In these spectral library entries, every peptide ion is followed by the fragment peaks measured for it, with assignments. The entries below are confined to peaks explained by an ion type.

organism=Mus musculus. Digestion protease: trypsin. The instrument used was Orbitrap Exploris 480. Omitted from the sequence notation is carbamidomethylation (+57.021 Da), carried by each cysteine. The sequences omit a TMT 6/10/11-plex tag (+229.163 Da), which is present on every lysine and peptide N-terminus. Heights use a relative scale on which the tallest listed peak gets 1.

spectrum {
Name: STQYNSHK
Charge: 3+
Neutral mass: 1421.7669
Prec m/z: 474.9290
- 110.0710 (0.638) [imm. H]
- 136.0763 (0.721) [imm. Y]
- 230.1702 (0.647) [tag ion]
- 257.1719 (0.382) [y2²⁺]
- 300.6858 (0.180) [y3²⁺]
- 376.2769 (0.909) [y1]
- 418.2505 (0.305) [b2]
- 513.3367 (0.621) [y2]
- 546.3127 (1.000) [b3]
- 709.3788 (0.269) [b4]
}
Chance of being right: 0.99

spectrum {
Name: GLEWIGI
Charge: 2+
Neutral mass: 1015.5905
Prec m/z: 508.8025
- 132.1019 (0.173) [y1]
- 159.0916 (0.166) [imm. W]
- 171.1128 (0.033) [y2-H2O]
- 189.1234 (0.145) [y2]
- 230.1705 (0.029) [tag ion]
- 287.1917 (0.059) [b1]
- 372.2804 (0.076) [a2]
- 400.2755 (0.147) [b2]
- 501.3233 (0.192) [a3]
- 529.3180 (1.000) [b3]
- 687.4027 (0.346) [a4]
- 715.3976 (0.354) [b4]
- 885.5067 (0.016) [b6]
}
Chance of being right: 0.98

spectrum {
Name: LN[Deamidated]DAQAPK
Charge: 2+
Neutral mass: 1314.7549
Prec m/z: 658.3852
- 230.1693 (0.783) [tag ion]
- 343.2548 (0.174) [b1]
- 376.2737 (0.153) [y1]
- 458.2819 (0.830) [b2]
- 473.3303 (1.000) [y2]
- 544.3683 (0.232) [y3]
- 573.3076 (0.312) [b3]
- 743.4653 (0.277) [y5]
- 772.4077 (0.244) [b5]
- 843.4400 (0.206) [b6]
- 858.4927 (0.245) [y6]
}
Chance of being right: 0.99